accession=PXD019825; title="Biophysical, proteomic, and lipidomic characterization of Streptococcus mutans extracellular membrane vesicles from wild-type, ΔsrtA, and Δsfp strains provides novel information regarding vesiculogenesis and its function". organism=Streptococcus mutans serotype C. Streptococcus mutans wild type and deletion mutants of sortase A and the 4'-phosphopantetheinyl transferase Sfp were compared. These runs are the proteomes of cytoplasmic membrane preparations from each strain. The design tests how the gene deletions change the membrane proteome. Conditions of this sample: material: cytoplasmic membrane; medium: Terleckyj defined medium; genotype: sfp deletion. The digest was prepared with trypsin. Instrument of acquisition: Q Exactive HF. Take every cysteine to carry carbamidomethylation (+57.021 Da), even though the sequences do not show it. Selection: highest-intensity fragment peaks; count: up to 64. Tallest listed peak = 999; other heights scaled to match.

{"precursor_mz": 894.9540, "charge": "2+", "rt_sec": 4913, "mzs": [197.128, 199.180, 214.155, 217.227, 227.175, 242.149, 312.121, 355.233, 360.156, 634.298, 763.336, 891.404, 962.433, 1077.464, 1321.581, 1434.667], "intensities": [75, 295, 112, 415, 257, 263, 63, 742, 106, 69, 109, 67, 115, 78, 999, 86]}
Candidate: ILQLPFDAQEASEAEK [firm]
Modified residues: none
Formula: C79H125N19O28
Precursor error: -0.4 ppm
Share of listed intensity explained: 86%
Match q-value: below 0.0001
Precursor neutral mass: 1787.893 Da
Identified fragments: 199.180 = a2; 214.155 = internal-LQ-CO; 227.175 = b2; 242.149 = internal-LQ; 355.233 = b3; 360.156 = internal-PFD; 634.298 = y6; 763.336 = y7; 891.404 = y8; 962.433 = y9; 1077.464 = y10; 1321.581 = y12; 1434.667 = y13